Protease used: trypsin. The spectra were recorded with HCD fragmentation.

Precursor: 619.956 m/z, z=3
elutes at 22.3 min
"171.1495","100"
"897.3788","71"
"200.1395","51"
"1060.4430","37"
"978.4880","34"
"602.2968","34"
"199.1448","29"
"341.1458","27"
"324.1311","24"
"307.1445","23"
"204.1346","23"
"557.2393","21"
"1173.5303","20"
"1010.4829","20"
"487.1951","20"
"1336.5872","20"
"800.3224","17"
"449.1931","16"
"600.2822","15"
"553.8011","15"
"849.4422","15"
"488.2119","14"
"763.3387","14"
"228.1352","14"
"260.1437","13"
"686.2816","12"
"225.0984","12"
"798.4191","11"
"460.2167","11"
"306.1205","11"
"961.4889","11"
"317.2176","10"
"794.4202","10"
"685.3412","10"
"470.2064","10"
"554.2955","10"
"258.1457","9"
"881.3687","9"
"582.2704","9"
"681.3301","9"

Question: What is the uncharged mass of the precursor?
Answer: Result 1856.846 Da; calc: (m/z − 1.00728) × 3.

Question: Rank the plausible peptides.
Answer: VVAN[+0.9840]HYIYPNESYC[+57.0215]K
Confidence: 95%
Competing matches: none in contention

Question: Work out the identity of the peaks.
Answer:
171.1495: a2
897.3788: y7
1060.4430: y8
199.1448: b2
341.1458: internal-PNE
324.1311: internal-AN[+0.9840]H
307.1445: y2
557.2393: y4
1173.5303: y9
487.1951: internal-AN[+0.9840]HY
1336.5872: y10
800.3224: y6
449.1931: y7 2+
686.2816: y5
798.4191: b7
961.4889: b8
685.3412: b6
470.2064: y3